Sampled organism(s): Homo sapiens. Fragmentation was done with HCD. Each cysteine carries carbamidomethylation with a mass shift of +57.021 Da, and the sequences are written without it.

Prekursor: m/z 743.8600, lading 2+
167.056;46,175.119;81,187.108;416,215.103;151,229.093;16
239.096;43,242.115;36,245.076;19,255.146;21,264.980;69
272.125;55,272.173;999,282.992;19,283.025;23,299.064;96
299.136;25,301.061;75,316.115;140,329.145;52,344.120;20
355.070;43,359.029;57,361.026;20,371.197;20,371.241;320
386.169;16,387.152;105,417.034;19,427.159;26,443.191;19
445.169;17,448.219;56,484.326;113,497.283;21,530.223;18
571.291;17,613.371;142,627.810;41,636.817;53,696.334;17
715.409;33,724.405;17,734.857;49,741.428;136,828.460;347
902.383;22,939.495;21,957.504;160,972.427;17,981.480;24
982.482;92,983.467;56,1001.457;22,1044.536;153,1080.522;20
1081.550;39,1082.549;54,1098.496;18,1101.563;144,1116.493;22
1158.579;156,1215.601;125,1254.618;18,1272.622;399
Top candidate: DVGGGGSESQELVPR 99%
Chemical formula: C60H99N19O25; Calculated mass: 1485.7059 Da; Matched intensity: 75%; Bonds covered: 13 of 14; Protein: Smad nuclear-interacting protein 1 (SNIP1, Q8TAD8); Organism: Homo sapiens; Observed mass: 1485.705 Da
Ion assignments:
175.119  y1
187.108  a2
215.103  b2
229.093  GGGG internal
255.146  y2-17
272.125  b3
272.173  y2
329.145  b4
371.197  QEL internal
371.241  y3
386.169  b5
443.191  b6
484.326  y4
530.223  b7
613.371  y5
627.810  y13-18(2+)
636.817  y13(2+)
724.405  y6-17
734.857  parent-18(2+)
741.428  y6
828.460  y7
939.495  y8-18
957.504  y8
1044.536  y9
1101.563  y10
1116.493  b12
1158.579  y11
1215.601  y12
1254.618  y13-18
1272.622  y13